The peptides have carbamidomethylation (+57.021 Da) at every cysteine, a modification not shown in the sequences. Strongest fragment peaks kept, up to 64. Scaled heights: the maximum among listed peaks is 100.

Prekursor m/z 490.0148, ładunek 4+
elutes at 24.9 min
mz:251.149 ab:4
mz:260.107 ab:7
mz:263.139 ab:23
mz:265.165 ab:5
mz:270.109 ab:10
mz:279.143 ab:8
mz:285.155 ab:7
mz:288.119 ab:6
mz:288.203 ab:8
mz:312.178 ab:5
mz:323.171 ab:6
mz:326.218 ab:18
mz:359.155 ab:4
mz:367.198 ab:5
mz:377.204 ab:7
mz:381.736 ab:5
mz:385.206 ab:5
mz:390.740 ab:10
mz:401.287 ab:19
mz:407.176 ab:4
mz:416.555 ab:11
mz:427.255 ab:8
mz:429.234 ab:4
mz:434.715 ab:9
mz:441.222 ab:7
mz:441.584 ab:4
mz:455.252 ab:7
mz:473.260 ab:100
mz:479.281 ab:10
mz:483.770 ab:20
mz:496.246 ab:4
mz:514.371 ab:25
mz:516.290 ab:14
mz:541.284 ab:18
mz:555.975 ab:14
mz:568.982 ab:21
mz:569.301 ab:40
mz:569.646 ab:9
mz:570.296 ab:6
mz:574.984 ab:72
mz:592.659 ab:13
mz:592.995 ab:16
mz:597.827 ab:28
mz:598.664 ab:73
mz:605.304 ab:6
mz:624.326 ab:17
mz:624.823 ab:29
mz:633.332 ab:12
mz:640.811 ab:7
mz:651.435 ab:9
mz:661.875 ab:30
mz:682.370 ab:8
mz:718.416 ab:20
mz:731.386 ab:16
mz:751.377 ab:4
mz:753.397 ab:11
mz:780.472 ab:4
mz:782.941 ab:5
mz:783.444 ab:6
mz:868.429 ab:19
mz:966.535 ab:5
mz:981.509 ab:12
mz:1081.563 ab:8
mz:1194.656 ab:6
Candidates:
- YAGTEIKLDGEEHLILR (99%)
Monoisotopic mass: 1956.0316 Da
Matched intensity: 47%
Backbone bonds with an ion: 14 of 16
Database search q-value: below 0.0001
Protein: Co-chaperonin GroES (groES, Q1D2S2)
Protein's organism: Myxococcus xanthus
Ion assignments: 251.15 HL internal | 270.11 GTE-18 internal | 288.12 GTE internal | 288.20 y2 | 326.22 y5^2 | 359.16 AGTE internal | 381.74 y6-18^2 | 390.74 y6^2 | 401.29 y3 | 441.58 y11^3 | 479.28 y12^3 | 483.77 y8^2 | 514.37 y4 | 541.28 y9^2 | 555.98 y14^3 | 574.98 y15^3 | 597.83 y10^2 | 598.66 y16^3 | 651.44 y5 | 661.88 y11^2 | 718.42 y12^2 | 780.47 y6 | 782.94 y13^2 | 783.44 y13^2 iso1 | 966.54 y8 | 1081.56 y9 | 1194.66 y10
Likely also present: AMQGVLDALQEHR/3 at m/z 489.92, with 312.18 y2 | 441.22 y3 | 753.40 y6 | 868.43 y7 | 981.51 y8

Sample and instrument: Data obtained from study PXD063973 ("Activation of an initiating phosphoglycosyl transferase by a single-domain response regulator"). Taxon: Myxococcus xanthus DK 1622. Sample conditions: strain: DK1622 background; material: cells. Digestion: trypsin. Data were collected with HCD fragmentation on Orbitrap Exploris 480.